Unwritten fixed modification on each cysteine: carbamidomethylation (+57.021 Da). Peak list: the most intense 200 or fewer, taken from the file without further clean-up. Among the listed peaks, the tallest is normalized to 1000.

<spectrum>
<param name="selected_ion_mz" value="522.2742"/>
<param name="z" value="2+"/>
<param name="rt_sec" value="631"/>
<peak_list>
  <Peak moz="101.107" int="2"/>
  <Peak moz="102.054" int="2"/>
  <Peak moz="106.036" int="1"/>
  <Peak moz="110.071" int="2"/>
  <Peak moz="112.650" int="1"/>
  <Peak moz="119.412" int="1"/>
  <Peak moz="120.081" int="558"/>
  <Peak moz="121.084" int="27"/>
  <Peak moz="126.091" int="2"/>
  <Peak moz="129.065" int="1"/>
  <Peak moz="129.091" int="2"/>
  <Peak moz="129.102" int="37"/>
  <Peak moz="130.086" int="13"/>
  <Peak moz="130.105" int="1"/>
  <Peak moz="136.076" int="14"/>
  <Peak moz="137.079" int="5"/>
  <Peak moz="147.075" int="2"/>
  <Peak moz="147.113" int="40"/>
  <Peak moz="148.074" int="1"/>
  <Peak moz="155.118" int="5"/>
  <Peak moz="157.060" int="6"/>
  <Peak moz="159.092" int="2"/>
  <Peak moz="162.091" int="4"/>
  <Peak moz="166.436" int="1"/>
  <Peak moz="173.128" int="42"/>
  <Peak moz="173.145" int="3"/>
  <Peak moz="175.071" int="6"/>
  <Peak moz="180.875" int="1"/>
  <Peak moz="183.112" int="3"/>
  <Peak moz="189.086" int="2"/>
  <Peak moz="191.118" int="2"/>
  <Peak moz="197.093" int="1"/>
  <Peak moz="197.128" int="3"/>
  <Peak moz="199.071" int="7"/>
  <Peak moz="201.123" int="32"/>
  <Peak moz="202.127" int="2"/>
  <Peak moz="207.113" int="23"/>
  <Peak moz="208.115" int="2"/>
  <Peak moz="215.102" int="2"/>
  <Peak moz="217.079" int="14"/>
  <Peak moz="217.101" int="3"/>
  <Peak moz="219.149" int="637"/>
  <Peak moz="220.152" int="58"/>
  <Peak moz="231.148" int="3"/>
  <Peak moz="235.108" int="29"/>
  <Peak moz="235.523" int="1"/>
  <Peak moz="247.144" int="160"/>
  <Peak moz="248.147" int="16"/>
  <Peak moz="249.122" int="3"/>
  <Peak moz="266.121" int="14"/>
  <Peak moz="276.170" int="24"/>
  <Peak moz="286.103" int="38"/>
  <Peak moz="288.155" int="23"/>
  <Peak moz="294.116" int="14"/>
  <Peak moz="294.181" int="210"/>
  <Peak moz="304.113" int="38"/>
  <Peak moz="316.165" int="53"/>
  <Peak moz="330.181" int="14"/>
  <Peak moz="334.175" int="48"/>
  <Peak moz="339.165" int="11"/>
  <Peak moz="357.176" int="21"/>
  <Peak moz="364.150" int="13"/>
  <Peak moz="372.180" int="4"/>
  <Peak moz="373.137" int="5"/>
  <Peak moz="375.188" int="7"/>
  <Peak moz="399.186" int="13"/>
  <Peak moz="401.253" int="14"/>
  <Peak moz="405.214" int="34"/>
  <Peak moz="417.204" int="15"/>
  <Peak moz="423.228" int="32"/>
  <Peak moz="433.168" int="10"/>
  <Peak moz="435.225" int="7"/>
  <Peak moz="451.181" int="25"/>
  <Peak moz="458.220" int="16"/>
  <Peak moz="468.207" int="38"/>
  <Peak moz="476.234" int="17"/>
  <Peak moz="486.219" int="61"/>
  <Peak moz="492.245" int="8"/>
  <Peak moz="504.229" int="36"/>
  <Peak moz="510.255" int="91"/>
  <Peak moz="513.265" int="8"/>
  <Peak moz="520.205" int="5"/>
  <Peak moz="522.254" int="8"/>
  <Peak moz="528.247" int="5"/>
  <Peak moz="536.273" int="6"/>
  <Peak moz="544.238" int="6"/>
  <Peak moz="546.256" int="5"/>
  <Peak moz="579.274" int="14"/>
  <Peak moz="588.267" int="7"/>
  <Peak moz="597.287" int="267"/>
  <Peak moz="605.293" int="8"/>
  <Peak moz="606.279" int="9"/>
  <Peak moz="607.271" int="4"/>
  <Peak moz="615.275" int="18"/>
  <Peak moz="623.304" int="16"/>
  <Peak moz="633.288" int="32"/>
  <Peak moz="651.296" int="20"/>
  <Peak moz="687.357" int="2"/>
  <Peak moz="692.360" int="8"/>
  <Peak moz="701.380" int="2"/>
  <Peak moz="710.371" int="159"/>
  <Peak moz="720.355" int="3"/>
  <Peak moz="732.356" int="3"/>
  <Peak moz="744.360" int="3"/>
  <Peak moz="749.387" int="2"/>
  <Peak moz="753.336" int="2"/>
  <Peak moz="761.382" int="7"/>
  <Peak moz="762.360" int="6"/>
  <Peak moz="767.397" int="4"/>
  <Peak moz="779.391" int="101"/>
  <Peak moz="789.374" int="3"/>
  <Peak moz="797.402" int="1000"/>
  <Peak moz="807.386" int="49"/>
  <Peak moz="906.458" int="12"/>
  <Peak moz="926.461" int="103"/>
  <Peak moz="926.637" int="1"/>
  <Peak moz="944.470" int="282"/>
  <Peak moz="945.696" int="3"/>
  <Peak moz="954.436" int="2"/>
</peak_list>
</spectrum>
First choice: VFSLSSEFK
Chance of being right: 99%
Close rivals: none
Modified residues: none
Elemental formula: C49H74N10O15
Peak labels: y1 at 147.113, y2 at 294.181, y4 at 510.255, y5 at 597.287, y6 at 710.371, y7 at 797.402, y8 at 944.470, b2 at 247.144, b3 at 334.175, y1-H2O at 129.102, y1-NH3 at 130.086, y2-H2O at 276.170, y3-H2O at 405.214, y4-H2O at 492.245, y5-H2O at 579.274, y6-H2O at 692.360, y7-H2O at 779.391, y8-H2O at 926.461, b3-H2O at 316.165, b7-H2O at 732.356, a2 at 219.149, parent-H2O++ at 513.265, int SS-CO at 147.075, int SS-H2O at 157.060, int SL-CO at 173.128, int SS at 175.071, int SL-H2O at 183.112, int SL at 201.123, int FS-CO at 207.113, int FS at 235.108, int SSE-H2O at 286.103, int SLS at 288.155, int SSE at 304.113, int SEF at 364.150, int SLSS at 375.188, int FSLS at 435.225, int SSEF at 451.181, K immonium at 101.107, E immonium at 102.054, F immonium at 120.081, F immonium M+1 at 121.084, y1-H2O M+1 at 130.105, int SL M+1 at 202.127, int FS-CO M+1 at 208.115, a2 M+1 at 220.152, b2 M+1 at 248.147

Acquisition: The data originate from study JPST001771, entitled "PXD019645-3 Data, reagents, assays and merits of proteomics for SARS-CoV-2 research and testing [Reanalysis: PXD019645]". Recorded for this sample: material: cells. Cleaved with trypsin. The measurements were made on Orbitrap Fusion Lumos.